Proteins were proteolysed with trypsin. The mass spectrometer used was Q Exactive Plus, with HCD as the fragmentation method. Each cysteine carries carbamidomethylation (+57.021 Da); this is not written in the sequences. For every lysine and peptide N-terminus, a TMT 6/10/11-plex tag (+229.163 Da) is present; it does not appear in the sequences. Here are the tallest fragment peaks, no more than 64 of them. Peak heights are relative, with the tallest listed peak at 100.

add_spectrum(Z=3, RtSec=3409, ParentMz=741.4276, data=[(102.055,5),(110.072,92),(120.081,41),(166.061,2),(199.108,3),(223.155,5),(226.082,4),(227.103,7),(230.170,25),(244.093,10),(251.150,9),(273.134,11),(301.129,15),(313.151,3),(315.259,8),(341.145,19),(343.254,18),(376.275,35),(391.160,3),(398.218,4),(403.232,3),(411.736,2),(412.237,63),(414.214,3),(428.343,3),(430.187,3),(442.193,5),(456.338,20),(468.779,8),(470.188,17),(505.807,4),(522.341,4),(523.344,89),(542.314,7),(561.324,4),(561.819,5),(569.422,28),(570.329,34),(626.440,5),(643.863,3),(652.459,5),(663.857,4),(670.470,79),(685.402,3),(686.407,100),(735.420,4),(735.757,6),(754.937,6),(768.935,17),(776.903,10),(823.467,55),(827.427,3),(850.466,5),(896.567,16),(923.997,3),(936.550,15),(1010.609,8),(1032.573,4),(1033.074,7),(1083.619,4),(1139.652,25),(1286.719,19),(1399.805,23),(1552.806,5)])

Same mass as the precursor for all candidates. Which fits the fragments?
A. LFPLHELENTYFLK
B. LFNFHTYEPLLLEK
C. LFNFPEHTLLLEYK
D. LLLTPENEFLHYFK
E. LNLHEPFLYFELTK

D. Matched b and y ions: 3 for A, 3 for B, 3 for C, 25 for D and 3 for E.

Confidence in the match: almost certain, 99%
Annotated peaks: imm(E) (102.06) | imm(H) (110.07) | imm(F) (120.08) | int. TP (199.11) | int. LH-CO (223.16) | int. EN-H2O (226.08) | int. PE (227.10) | tag ion (230.17) | int. EN (244.09) | int. LH (251.15) | int. HY-CO (273.13) | int. HY (301.13) | a1 (315.26) | int. PEN (341.15) | b1 (343.25) | y1 (376.28) | int. NEF (391.16) | int. FLH (398.22) | y4^2 (412.24) | int. LHY (414.21) | a2 (428.34) | int. TPEN (442.19) | b2 (456.34) | y5^2 (468.78) | int. PENE (470.19) | y2 (523.34) | y6^2 (542.31) | b3 (569.42) | b4-H2O (652.46) | y8^2 (663.86) | b4 (670.47) | y3 (686.41) | precursor-H2O^3 (735.42) | precursor-NH3^3 (735.76) | b11^2 (768.94) | y10^2 (776.90) | y4 (823.47) | y11^2 (827.43) | b12^2 (850.47) | b6 (896.57) | b13^2 (924.00) | y5 (936.55) | b7 (1010.61) | y6 (1083.62) | b8 (1139.65) | b9 (1286.72) | b10 (1399.81) | y10 (1552.81)